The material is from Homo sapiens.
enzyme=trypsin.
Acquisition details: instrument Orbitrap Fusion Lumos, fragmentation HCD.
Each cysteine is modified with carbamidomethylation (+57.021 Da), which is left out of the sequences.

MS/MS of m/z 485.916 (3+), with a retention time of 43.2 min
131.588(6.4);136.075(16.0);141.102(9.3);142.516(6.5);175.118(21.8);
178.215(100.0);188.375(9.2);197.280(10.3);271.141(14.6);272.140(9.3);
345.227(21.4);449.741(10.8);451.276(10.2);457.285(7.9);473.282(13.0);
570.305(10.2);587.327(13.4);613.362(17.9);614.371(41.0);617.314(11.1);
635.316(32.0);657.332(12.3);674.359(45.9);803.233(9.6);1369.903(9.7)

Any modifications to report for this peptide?
Yes. To be listed: a diglycine remnant of ubiquitin on K1.

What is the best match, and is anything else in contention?
K[+114.0429]AGTYFSNQAVR (0.99)

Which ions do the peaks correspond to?
136.08 Y immonium; 175.12 y1; 345.23 y3; 473.28 y4; 570.31 y5-NH3; 587.33 y5; 617.31 b5-H2O; 635.32 b5; 657.33 y6-NH3; 674.36 y6

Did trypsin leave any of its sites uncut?
Zero.

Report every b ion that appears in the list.
b5.